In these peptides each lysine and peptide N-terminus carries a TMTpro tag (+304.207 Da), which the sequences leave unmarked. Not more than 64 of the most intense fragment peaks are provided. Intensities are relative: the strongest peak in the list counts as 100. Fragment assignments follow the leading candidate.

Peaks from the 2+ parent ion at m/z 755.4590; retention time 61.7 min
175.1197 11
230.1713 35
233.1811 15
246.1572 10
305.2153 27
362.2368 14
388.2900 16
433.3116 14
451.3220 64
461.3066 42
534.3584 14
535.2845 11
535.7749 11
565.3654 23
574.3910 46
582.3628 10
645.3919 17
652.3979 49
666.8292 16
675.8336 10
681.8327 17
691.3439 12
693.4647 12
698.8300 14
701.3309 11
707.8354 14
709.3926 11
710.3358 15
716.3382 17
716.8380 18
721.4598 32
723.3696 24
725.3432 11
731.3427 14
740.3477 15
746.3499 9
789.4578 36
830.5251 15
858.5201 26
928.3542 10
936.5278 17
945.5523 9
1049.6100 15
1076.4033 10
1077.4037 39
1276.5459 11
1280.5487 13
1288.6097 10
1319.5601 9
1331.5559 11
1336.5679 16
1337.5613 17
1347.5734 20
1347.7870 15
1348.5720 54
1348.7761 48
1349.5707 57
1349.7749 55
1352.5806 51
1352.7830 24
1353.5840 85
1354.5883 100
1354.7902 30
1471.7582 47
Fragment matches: 451.3220 -> y_1 +K | 565.3654 -> y_3 +GG | 652.3979 -> y_4 +S | 789.4578 -> y_5 +H | 936.5278 -> y_6 +F | 1049.6100 -> y_7 +L | 362.2368 -> b_1 +G | 461.3066 -> b_2 +V | 574.3910 -> b_3 +L | 721.4598 -> b_4 +F | 858.5201 -> b_5 +H | 945.5523 -> b_6 +S | 433.3116 -> a_2 | 693.4647 -> a_4 | 830.5251 -> a_5 | 305.2153 -> cleaved tag
First choice: GVLFHSGGK
Certainty: 99%
Not ruled out: none
Modifications: only the fixed ones; Precursor mass error: +4.9 ppm; Share of listed intensity explained: 28%; Order not fixed by the main ion series: none

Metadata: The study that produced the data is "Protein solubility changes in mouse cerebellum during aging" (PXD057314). organism=Mus musculus. The sample: run type: fraction series; material: cerebellum; fraction: 30. The digesting enzyme was trypsin. The mass spectrometer used was Orbitrap Exploris 480, with HCD as the fragmentation method.